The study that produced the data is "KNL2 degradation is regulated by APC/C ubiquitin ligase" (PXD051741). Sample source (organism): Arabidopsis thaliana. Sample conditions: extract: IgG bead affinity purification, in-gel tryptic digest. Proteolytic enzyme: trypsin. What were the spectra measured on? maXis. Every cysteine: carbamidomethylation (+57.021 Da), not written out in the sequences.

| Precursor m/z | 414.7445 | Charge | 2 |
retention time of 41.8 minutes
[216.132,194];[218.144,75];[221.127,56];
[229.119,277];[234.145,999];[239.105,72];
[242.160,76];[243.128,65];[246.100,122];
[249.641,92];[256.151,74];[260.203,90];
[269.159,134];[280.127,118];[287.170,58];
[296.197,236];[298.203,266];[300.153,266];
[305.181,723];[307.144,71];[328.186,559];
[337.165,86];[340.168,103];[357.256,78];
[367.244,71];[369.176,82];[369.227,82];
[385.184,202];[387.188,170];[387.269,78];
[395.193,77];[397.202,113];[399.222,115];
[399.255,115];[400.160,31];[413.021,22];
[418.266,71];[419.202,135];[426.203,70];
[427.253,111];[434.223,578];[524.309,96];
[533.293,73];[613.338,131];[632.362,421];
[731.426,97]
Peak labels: 216.132 is y2-18 | 229.119 is int. VE | 234.145 is y2 | 287.170 is y3-18 | 296.197 is b3 | 305.181 is y3 | 328.186 is int. VVE | 387.188 is int. VEAS | 399.222 is int. VVEA | 427.253 is int. VVVE | 434.223 is y4 | 524.309 is b5 | 533.293 is y5 | 632.362 is y6 | 731.426 is y7
Top hit: PVVVEASK
Assignment confidence: confident
Mods: none
Precursor mass error: -1.0 ppm
Share of listed intensity explained: 60%
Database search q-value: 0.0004
From protein: Serine/threonine-protein phosphatase 2A 65 kDa regulatory subunit A alpha isoform (PP2AA1, Q38845)
Neutral mass: 827.474 Da
Specificity: one end was not made by the enzyme
Stretches of unproven order: S7-K8